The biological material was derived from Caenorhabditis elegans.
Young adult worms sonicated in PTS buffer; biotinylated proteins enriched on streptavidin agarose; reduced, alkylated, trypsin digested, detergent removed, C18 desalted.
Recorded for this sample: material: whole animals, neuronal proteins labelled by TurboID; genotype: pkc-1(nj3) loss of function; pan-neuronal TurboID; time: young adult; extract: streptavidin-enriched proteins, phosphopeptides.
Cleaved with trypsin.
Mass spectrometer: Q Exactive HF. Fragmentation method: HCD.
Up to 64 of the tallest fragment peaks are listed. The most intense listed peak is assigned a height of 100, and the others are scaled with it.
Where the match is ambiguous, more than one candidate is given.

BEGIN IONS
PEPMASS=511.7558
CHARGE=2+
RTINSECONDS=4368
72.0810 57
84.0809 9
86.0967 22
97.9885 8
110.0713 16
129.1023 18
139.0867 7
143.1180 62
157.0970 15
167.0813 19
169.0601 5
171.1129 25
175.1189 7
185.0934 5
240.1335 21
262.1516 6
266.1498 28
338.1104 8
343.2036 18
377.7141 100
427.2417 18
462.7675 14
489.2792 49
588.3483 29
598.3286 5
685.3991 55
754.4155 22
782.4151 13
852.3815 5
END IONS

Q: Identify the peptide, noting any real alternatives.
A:
1. AVS[Phospho]PVNLSR - high, 99%

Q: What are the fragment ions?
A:
72.0810  imm. V
86.0967  imm. L/I
143.1180  a2
171.1129  b2
175.1189  y1
240.1335  b3-H3PO4
262.1516  y2
338.1104  b3
343.2036  y6++
377.7141  y7-H3PO4++
462.7675  prec-H3PO4++
489.2792  y4
588.3483  y5
685.3991  y6
754.4155  y7-H3PO4

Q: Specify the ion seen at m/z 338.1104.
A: m/z 338.1104, ion b3, the first 3 residues (AVS), charge 1+.

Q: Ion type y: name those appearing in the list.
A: y1, y2, y4, y5 and y6.